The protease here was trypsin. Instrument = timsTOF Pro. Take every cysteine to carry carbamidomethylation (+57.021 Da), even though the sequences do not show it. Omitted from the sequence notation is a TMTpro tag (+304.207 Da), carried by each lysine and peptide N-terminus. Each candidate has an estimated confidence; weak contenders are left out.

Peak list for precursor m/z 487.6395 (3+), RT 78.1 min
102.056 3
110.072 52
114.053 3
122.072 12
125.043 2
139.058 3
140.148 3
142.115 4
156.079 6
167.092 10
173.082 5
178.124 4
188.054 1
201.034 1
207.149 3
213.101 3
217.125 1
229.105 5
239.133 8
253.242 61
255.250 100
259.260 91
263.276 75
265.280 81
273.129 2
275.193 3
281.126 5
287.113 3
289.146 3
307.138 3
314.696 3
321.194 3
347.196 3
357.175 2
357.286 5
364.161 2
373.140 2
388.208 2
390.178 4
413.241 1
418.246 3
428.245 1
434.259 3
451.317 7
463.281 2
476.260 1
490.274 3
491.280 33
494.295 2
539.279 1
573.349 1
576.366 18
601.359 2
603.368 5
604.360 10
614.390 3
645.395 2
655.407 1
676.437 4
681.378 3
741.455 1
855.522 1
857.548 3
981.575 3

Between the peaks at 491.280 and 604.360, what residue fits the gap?
Between the peaks lies a gap of 113.080, matching leucine or isoleucine (L/I), for which the residue mass is 113.084.

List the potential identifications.
EGLVLGHK (good, 95%)

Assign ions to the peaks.
imm E 102.056 | imm H 110.072 | b1+ 434.259 | y1+ 451.317 | a2+ 463.281 | b2+ 491.280 | a3+ 576.366 | b3+ 604.360 | y3+ 645.395 | y4-NH3+ 741.455 | b6-H2O+ 855.522 | y5+ 857.548